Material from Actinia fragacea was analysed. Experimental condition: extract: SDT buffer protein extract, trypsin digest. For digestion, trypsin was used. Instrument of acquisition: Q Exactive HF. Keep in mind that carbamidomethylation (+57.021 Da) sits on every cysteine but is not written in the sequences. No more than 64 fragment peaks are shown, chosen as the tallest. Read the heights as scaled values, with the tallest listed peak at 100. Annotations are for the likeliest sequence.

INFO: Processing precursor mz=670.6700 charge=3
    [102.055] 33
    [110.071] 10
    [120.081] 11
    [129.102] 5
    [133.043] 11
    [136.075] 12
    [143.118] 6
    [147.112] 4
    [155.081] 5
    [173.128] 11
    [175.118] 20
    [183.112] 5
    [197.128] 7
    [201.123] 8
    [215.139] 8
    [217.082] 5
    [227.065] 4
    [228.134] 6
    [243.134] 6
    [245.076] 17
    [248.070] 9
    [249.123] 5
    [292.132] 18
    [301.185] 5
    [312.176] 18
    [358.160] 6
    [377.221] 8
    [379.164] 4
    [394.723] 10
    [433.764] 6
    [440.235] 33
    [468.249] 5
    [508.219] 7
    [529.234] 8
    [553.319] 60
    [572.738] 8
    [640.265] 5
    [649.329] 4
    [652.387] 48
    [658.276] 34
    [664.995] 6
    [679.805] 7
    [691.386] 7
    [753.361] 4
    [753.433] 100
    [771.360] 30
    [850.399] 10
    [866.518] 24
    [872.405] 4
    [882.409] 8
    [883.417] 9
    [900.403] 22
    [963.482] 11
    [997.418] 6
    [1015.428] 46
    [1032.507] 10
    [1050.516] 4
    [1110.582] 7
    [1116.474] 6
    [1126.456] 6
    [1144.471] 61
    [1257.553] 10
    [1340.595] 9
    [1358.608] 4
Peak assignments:
175.118	y1
312.176	y2
440.235	y3
553.319	y4
652.387	y5
753.433	y6
377.221	y6^2+
866.518	y7
433.764	y7^2+
1110.582	y9
529.234	b4
658.276	b5
771.360	b6
900.403	b7
1015.428	b8
508.219	b8^2+
1144.471	b9
572.738	b9^2+
1257.553	b10
1358.608	b11
679.805	b11^2+
640.265	b5-H2O
997.418	b8-H2O
1126.456	b9-H2O
1340.595	b11-H2O
102.055	a1
872.405	a7
1116.474	a9
664.995	parent-NH3^3+
173.128	int(TV-CO)
183.112	int(TV-H2O)
197.128	int(LT-H2O)
201.123	int(TV)
215.139	int(LT)
217.082	int(ED-CO)
227.065	int(ED-H2O)
243.134	int(EL)
245.076	int(ED)
358.160	int(LED)
110.071	Imm-H
Assignment: ERNEELEDELTVLQHR
Assignment confidence: 0.99
Close rivals: n/a
Mods: none
Molecular formula: C83H136N26O32
Theoretical neutral mass: 2008.9814 Da
Precursor error: +3.4 ppm
Bonds covered: 12 of 15
From protein: Major antigen-like (LOC116302485, A0A6P8ILG1)
Neutral mass: 2008.988 Da